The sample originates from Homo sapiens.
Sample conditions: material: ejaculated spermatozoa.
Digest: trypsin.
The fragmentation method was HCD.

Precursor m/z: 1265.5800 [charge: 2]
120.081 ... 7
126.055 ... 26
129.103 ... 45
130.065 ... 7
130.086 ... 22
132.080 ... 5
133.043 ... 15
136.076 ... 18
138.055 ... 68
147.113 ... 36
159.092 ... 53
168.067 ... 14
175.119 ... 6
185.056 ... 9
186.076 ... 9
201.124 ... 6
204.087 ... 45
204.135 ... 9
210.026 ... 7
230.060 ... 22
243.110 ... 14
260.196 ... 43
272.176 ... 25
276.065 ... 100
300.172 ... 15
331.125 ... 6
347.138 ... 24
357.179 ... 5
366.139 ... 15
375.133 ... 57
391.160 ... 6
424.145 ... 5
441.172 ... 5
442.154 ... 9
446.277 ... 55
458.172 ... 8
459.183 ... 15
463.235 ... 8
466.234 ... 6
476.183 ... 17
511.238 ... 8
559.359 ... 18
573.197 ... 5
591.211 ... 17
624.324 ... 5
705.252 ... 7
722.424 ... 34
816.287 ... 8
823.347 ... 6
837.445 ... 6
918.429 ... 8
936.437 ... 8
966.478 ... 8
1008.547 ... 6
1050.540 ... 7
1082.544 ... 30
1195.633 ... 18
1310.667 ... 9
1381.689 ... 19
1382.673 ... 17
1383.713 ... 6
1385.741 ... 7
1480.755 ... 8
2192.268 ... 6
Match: C[+57.0215]DVTDNQSEVADKTEDYLWLK picked at isotope +1
Estimated probability: 0.90
Modifications: carbamidomethylation on C1
Chemical formula: C108H165N27O41S
Bond coverage: 16 of 20
Protein: Nuclear pore complex protein Nup93 (NUP93, Q8N1F7)
Position in protein: 397-417
Neutral mass: 2529.145 Da (M+1 peak)
Ion assignments:
y1-H2O	129.103
y1-NH3	130.086
a1	133.043
imm(Y)	136.076
y1	147.113
imm(W)	159.092
int. VT	201.124
int. NQ	243.110
y2	260.196
int. LW-CO	272.176
b2	276.065
int. LW	300.172
int. TDN	331.125
a3	347.138
b3	375.133
y3	446.277
b4-H2O	458.172
int. TDNQ	459.183
int. YLW	463.235
b4	476.183
y4	559.359
b5-H2O	573.197
b5	591.211
b6	705.252
y5	722.424
b7-NH3	816.287
y6	837.445
y7	966.478
y9	1195.633
y10	1310.667
y11	1381.689
y12	1480.755